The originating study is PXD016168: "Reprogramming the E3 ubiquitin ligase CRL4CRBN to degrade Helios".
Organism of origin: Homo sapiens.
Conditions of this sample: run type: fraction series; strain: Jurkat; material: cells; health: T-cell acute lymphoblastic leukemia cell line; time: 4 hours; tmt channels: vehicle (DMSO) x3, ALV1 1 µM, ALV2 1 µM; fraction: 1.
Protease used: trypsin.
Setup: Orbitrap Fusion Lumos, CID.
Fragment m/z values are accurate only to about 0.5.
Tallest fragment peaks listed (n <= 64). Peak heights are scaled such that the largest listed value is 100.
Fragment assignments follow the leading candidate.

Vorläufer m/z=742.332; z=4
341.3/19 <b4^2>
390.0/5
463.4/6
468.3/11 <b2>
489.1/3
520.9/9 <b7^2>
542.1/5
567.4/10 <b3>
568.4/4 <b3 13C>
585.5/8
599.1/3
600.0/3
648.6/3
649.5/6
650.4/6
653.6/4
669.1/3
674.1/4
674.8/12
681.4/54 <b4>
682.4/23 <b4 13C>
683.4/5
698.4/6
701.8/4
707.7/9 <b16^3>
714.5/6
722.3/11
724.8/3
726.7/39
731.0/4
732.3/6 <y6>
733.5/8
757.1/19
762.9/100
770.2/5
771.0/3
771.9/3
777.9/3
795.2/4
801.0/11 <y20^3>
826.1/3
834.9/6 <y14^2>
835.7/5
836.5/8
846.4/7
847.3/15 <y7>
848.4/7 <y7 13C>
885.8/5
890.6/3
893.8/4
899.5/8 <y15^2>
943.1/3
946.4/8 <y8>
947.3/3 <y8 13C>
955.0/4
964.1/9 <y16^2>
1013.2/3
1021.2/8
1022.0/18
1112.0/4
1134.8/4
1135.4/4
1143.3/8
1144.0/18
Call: (tmt)-THVNPM(ox)DEEENEVNHVN(deam)GEQENR
Probability correct: 85%
Also possible: (tmt)-THVNPM(ox)DEEENEVNHVNGEQEN(deam)R [10%]
Chemical formula: C116[13C]4H185N36[15N]O49S
Explained intensity: 34%
Cleavages seen: 9 of 22
Taxon: Homo sapiens
Stretches of unproven order: T1-H2, P5-D7, E10-H15, G18-R23